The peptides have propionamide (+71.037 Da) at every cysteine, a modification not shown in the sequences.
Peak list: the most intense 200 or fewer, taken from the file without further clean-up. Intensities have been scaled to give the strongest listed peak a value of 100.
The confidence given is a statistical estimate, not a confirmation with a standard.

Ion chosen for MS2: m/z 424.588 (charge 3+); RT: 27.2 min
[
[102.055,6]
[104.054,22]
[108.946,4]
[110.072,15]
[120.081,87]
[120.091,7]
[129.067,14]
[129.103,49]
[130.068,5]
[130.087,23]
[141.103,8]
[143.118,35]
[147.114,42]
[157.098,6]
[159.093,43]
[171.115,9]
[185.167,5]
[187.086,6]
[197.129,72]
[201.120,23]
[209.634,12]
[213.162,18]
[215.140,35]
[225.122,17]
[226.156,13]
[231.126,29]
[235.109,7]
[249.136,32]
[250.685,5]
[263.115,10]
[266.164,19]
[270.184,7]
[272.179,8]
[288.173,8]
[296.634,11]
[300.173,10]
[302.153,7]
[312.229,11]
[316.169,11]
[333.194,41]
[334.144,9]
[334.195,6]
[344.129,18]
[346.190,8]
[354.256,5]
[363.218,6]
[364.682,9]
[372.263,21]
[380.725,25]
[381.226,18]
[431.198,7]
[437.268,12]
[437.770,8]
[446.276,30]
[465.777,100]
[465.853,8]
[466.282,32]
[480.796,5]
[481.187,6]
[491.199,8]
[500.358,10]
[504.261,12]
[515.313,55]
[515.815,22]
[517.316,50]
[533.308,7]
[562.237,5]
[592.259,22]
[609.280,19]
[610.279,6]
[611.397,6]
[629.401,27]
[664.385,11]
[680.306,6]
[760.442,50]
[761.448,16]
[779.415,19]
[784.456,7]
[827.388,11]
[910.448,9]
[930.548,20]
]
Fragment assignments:
147.114  y1 +K
372.263  y3 +PK
500.358  y4 +K
250.685  y4^2
629.401  y5 +E
760.442  y6 +M
380.725  y6^2
437.268  y7^2 +L
930.548  y8 +G
465.777  y8^2
515.313  y9^2 +V
129.103  y1-18
130.087  y1-17
611.397  y5-18
225.122  b2-18
102.055  a1
215.140  a2
270.184  int. IVG
302.153  int. GLM
431.198  int. GLME
104.054  imm. M
381.226  y6^2 M+1
437.770  y7^2 M+1
466.282  y8^2 M+1
515.815  y9^2 M+1
761.448  y6 M+1
Candidate peptides: {"EIVGLMEKPKK": "99%"}
Modifications: none | Formula: C57H102N14O16S | Calculated monoisotopic mass: 1270.7319 Da | Bond coverage: 8 of 10 | Observed mass: 1270.742 Da | Cleavage: one end was not made by the enzyme

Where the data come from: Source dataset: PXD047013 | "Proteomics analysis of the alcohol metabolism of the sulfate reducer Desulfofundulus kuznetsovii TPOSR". Sample: Desulfofundulus sp. TPOSR. Sample conditions: strain: TPOSR (DSM 110707); genome: GCF_011393055.1; material: cells; treatment: lactate (20 mM) as electron donor; time: mid-exponential phase. Enzyme used for proteolysis: trypsin. Precursors were fragmented using HCD; instrument: Orbitrap Exploris 480.